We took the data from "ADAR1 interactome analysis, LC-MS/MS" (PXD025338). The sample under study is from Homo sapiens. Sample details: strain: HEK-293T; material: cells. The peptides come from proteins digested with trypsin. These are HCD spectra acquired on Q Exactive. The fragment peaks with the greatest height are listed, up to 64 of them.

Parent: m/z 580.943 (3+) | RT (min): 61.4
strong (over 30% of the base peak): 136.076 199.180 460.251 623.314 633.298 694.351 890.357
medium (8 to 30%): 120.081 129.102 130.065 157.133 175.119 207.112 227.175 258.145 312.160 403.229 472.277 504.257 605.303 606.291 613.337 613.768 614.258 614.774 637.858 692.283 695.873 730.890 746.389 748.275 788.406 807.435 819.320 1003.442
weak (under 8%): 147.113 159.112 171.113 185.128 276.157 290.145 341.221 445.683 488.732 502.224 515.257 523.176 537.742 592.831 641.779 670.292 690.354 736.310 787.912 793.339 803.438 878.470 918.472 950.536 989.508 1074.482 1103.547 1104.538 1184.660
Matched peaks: y(1)+ = 175.119; y(2)+ = 290.145; y(3)+ = 403.229; y(4)+ = 460.251; y(5)+ = 623.314; y(5)++ = 312.160; y(6)+ = 694.351; y(7)+ = 807.435; y(8)+ = 878.470; b(2)+ = 227.175; b(3)+ = 341.221; b(4)+ = 523.176; y(5)-H2O+ = 605.303; y(5)-NH3+ = 606.291; a(2)+ = 199.180; internal-AI-CO = 157.133; internal-GL = 171.113; internal-AI = 185.128; Y immonium = 136.076
Leading candidate: IINEPTAAAIAYGLDR + an iron(III) ion in place of three protons (+52.911 Da) (site open) (0.90)
Measured neutral mass: 1739.807 Da